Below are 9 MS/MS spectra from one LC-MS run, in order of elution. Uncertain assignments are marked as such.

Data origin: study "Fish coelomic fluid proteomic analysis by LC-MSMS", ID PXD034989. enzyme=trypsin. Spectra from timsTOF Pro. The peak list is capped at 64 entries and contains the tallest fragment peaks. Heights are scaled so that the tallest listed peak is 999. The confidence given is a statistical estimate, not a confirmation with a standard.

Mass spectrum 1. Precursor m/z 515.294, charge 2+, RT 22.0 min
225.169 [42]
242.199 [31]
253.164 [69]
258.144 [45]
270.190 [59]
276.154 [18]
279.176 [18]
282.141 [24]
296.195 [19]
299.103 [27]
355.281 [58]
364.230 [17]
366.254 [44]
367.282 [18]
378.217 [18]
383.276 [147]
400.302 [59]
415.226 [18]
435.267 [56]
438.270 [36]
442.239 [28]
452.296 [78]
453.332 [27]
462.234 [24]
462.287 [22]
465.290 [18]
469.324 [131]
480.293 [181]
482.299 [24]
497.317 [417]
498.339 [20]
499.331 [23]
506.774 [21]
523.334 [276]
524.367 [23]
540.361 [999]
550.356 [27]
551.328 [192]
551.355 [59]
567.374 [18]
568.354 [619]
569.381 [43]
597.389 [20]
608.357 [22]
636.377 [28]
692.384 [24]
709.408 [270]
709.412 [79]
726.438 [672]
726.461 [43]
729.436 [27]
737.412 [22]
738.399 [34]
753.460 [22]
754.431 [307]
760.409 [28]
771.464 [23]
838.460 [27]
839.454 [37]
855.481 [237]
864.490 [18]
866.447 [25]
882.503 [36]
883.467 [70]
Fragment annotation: a5+ = 540.36; a6+ = 726.44; b5+ = 568.35; b4+ = 497.32; b6+ = 754.43; y7-H2O+ = 855.48; b5-NH3+ = 551.33; b4-NH3+ = 480.29; b3+ = 383.28; a4+ = 469.32; b7+ = 883.47; b2-NH3+ = 253.16; b2+ = 270.19; a3+ = 355.28; y2-H2O+ = 258.14; b3-NH3+ = 366.25; a2+ = 242.20; y6+ = 760.41; b7++ = 442.24; b7-NH3+ = 866.45; y3+ = 462.23; b6-NH3+ = 737.41; precursor-NH3++ = 506.77; y2+ = 276.15
Interpretation: RLINAWEK
Probability: 99%
Alternatives: none

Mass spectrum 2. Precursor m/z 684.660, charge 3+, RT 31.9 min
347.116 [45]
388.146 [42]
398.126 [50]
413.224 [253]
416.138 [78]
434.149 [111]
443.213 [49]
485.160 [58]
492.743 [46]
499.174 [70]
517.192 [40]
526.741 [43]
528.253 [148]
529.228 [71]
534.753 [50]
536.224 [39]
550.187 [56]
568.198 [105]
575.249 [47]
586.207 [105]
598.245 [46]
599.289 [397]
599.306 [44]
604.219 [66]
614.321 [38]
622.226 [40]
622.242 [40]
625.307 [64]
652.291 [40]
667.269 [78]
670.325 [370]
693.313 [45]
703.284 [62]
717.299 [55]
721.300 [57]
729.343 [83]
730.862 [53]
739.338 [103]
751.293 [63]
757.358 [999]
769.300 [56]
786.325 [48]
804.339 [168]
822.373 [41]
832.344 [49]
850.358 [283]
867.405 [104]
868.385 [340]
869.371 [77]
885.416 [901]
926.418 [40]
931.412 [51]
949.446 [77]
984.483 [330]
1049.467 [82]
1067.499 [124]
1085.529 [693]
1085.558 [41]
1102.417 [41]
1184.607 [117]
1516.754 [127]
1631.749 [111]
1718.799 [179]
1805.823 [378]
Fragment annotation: y7+ = 757.36; y8+ = 885.42; y10+ = 1085.53; y5+ = 599.29; y18+ = 1805.82; y6+ = 670.33; y9+ = 984.48; b9-H2O+ = 850.36; y3+ = 413.22; y17+ = 1718.80; y4+ = 528.25; y15+ = 1516.75; y11+ = 1184.61; y16+ = 1631.75; y8-H2O+ = 867.41; y7-H2O+ = 739.34; y10-NH3++ = 534.75; y8++ = 443.21; b6-H2O+ = 575.25; y9++ = 492.74
Interpretation: VFSSDGSSTVTVQSAADTHR
Probability: 99%
Alternatives: none

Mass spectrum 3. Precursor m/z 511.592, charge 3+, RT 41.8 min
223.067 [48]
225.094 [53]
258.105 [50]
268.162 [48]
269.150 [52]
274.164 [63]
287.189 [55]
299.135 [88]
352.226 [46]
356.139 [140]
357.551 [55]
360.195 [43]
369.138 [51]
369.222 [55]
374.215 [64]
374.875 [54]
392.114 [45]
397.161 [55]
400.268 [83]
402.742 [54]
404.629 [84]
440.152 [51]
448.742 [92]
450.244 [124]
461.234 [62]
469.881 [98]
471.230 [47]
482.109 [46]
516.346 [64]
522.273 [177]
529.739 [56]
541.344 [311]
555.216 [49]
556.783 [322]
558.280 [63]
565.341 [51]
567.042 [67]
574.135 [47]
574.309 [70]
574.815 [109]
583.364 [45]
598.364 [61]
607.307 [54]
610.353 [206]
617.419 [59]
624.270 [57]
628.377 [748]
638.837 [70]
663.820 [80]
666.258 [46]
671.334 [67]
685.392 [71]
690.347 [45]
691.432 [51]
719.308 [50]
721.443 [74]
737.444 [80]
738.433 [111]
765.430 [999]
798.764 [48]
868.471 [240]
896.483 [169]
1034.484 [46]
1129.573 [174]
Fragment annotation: b7+ = 765.43; b6+ = 628.38; b10-H2O++ = 556.78; b5+ = 541.34; b9++ = 522.27; b8+ = 896.48; internal SHM = 356.14; b8++ = 448.74; a7+ = 737.44; b7-H2O++ = 374.22; y2-NH3+ = 258.11
Interpretation: RASLISHMFSQQQ
Probability: 90%
Alternatives: none

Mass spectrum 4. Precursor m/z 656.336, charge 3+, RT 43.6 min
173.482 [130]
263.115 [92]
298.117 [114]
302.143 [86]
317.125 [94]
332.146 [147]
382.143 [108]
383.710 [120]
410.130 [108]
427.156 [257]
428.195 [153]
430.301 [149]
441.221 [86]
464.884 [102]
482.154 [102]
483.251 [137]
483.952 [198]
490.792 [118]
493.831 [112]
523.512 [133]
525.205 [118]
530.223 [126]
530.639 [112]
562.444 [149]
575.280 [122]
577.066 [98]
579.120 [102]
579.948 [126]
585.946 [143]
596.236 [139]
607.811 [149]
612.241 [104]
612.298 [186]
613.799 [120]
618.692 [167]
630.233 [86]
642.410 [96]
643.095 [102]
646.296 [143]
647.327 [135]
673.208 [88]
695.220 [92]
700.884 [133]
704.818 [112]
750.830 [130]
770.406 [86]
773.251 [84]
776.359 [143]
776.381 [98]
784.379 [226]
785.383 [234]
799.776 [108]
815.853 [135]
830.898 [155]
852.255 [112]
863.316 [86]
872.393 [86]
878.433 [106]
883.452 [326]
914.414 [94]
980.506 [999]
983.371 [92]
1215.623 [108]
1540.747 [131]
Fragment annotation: y9+ = 980.51; y8+ = 883.45; y7+ = 784.38; y11++ = 607.81; y12-H2O++ = 647.33; internal VGC(+57.02) = 317.13
Interpretation: VIQSNNPSFPVGC(+57.02)HVVGR
Probability: 60%
Alternatives: something else (40%)

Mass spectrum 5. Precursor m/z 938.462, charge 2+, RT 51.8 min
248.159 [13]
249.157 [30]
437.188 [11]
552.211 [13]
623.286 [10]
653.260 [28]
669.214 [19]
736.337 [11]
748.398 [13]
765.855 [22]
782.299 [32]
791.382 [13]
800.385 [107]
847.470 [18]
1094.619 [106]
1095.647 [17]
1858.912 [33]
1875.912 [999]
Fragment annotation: precursor+ = 1875.91; y14++ = 800.39; y10+ = 1094.62; b6+ = 782.30; a2+ = 249.16; b5+ = 653.26; y14-H2O++ = 791.38; y2+ = 248.16; b4+ = 552.21; b3+ = 437.19
Interpretation: YIC(+57.02)DTEPASHEILVTK
Probability: 90%
Alternatives: none

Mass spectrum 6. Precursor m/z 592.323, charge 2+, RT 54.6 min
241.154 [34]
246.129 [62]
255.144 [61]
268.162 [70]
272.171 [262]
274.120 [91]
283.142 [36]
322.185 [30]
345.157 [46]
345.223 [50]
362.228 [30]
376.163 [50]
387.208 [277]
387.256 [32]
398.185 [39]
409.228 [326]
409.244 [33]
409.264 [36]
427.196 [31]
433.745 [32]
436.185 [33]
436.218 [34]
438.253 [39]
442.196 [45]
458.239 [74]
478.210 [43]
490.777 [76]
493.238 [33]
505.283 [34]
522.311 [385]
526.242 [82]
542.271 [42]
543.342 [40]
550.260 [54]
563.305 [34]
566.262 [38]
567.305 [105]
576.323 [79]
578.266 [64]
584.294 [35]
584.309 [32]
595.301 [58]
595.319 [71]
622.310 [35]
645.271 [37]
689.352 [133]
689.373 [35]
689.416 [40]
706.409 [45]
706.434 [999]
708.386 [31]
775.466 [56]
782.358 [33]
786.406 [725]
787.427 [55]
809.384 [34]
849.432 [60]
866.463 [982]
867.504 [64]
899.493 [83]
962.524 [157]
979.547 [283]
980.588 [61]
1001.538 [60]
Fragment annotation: y6+ = 706.43; y7+ = 866.46; y4+ = 522.31; y3+ = 409.23; y8+ = 979.55; internal LC(+57.02)I = 387.21; y2+ = 272.17; y8-NH3+ = 962.52; internal LC(+57.02) = 274.12; y5-NH3+ = 576.32; internal LC(+57.02)IA = 458.24; y2-NH3+ = 255.14; y7-NH3+ = 849.43; internal C(+57.02)IA = 345.16; b4+ = 478.21; y4-NH3+ = 505.28; internal ALH = 322.19
Interpretation: GFLC(+57.02)IALHPR
Probability: 99%
Alternatives: none
Probably mixed in: ALTLPGATDGLR/2 at m/z 592.84, with y3+ = 345.22; y7+ = 689.35; y8+ = 786.41; y9+ = 899.49

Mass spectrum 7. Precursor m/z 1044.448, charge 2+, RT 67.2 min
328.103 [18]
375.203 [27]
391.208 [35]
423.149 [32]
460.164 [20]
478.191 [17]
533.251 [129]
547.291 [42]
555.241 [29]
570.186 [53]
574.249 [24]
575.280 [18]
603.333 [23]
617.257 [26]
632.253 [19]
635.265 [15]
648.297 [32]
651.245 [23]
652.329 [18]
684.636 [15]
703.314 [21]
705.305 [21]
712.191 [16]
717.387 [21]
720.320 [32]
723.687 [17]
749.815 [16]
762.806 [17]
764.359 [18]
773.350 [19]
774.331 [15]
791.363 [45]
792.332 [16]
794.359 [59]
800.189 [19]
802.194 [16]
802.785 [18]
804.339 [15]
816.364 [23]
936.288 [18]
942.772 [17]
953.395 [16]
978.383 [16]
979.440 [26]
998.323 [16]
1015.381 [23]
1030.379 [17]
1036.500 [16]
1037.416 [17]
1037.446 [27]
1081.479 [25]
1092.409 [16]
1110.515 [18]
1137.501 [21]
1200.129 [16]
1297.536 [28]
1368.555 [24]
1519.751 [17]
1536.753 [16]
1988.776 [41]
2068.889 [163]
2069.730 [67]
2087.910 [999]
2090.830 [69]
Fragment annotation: y4+ = 533.25; y6+ = 794.36; b7+ = 791.36; b6+ = 720.32; b5-H2O+ = 555.24; y11+ = 1297.54; y8+ = 979.44; y12+ = 1368.56; y10+ = 1137.50; b4+ = 460.16; b7-H2O+ = 773.35; y13-NH3++ = 749.82; b10-NH3+ = 1092.41; b7-NH3+ = 774.33
Interpretation: NDETLFAC(+57.02)GTNAFNPTC(+57.02)R
Probability: 90%
Alternatives: none

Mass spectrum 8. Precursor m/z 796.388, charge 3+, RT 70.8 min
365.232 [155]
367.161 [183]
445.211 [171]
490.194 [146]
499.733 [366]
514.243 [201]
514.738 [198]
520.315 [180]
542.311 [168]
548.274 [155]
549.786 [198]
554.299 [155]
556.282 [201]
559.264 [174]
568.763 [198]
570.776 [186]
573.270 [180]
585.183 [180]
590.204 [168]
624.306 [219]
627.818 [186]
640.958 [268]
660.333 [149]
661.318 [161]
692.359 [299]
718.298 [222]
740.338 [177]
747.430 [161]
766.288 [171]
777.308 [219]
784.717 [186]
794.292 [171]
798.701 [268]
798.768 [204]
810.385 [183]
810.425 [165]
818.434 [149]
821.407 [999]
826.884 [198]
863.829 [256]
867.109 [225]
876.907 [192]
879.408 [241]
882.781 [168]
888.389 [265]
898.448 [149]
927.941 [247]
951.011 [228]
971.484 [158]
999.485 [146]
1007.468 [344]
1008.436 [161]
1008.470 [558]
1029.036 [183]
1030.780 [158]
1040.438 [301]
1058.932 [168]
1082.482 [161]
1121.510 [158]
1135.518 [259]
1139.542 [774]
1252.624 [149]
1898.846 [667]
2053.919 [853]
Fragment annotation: y7+ = 821.41; b10+ = 1139.54; y9+ = 1007.47; y6+ = 692.36; y10+ = 1135.52; b8-H2O+ = 879.41; b5+ = 624.31; b16++ = 876.91; b7+ = 810.39; y4+ = 520.32; y10-H2O++ = 559.26; b9-H2O+ = 1008.44; b10-H2O+ = 1121.51; b11+ = 1252.62
Interpretation: HIIMEEGSEILQGEEGDPYLK
Probability: 90%
Alternatives: none

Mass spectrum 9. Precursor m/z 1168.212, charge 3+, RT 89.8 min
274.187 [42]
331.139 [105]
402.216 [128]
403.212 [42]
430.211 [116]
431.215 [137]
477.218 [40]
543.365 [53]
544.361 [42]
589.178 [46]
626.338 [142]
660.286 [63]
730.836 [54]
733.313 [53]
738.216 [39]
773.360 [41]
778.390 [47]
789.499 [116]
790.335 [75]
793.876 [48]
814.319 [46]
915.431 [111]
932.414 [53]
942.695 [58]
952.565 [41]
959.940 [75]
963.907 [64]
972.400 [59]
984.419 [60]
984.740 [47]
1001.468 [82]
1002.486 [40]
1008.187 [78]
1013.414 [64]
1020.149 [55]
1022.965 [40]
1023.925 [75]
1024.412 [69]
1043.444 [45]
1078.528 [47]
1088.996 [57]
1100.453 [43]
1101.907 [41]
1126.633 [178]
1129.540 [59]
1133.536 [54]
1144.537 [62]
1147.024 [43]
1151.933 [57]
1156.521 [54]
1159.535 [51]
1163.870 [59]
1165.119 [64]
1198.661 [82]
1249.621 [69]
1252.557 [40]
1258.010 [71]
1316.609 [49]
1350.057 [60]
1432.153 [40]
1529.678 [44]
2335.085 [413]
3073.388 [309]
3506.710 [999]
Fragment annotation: y28+ = 3073.39; y10+ = 1126.63; b6+ = 626.34; a4+ = 402.22; b4+ = 430.21; y7+ = 789.50; y17++ = 915.43; b3+ = 331.14; b9+ = 1001.47; b10+ = 1129.54; y5+ = 543.37; y15++ = 778.39; y2+ = 274.19; b7+ = 773.36; y8+ = 952.57; y19++ = 1022.97
Interpretation: C(+57.02)GLVPVM(+15.99)VEQSNQQSC(+57.02)NDGGEASSYFVVAVVR
Probability: 90%
Alternatives: none